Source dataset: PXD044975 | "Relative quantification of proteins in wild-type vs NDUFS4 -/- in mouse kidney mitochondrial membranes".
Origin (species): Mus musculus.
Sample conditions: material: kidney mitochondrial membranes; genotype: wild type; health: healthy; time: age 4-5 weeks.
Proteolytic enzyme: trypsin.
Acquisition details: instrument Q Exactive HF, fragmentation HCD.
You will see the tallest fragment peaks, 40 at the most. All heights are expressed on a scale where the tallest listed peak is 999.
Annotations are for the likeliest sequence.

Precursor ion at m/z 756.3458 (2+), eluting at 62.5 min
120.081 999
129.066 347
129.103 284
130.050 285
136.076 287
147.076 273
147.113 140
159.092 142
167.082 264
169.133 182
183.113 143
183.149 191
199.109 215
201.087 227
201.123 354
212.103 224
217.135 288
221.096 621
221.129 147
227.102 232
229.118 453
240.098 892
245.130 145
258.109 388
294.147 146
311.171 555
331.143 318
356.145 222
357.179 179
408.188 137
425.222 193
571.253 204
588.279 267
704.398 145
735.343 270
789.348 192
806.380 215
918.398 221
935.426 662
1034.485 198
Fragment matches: 221.10: y2 +MA, 212.10: b2 +NP, 311.17: b3 +V, 425.22: b4 +N, 588.28: b5 +Y, 735.34: b6 +F, 806.38: b7 +A, 935.43: b8 +E, 1034.49: b9 +V, 331.14: y3-H2O, 294.15: b3-NH3, 408.19: b4-NH3, 571.25: b5-NH3, 789.35: b7-NH3, 918.40: b8-NH3, 201.09: AE internal, 201.12: EV-CO internal, 229.12: EV internal, 240.10: EQ-H2O internal, 258.11: EQ internal, 357.18: VEQ internal, 120.08: immonium F, 136.08: immonium Y
Putative peptide: NPVNYFAEVEQMA (very strong)
Mods: none | Chemical formula: C67H98N16O22S | Theoretical neutral mass: 1510.6762 Da | Precursor error: +0.5 ppm | Explained intensity: 69% | Protein match: Catalase (Cat, P24270) | Position in protein: 321-333 | Observed mass: 1510.677 Da | Specificity: one end was not made by the enzyme | Residues the ladder does not order: N1-P2, E10-Q11, M12-A13